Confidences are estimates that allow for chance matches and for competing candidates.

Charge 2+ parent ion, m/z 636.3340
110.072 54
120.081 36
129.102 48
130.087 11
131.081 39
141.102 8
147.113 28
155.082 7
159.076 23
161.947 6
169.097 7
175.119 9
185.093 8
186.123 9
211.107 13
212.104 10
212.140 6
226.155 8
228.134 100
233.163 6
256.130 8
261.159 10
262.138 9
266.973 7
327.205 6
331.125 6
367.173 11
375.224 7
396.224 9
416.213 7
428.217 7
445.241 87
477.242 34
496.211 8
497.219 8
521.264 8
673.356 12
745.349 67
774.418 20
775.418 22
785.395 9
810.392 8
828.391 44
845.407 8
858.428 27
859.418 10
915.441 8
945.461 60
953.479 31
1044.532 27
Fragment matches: 147.113 = y1 +K, 445.241 = y4 +PNS, 745.349 = y7 +GQD, 858.428 = y8 +I, 945.461 = y9 +S, 1044.532 = y10 +V, 228.134 = b2 +IN, 327.205 = b3 +V, 129.102 = y1-18, 130.087 = y1-17, 428.217 = y4-17, 211.107 = b2-17, 396.224 = b4-18, 810.392 = b8-17, 212.104 = int PN
Assignment: INVSIGQDPNSK, 0.99
Chemical formula: C53H90N16O20 | Precursor error: +1.3 ppm | Explained intensity: 50% | Bond coverage: 6 of 11 | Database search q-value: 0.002 | Residues the ladder does not order: I1-N2, G6-D8, P9-S11

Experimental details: Digest: trypsin. The instrument was Q Exactive.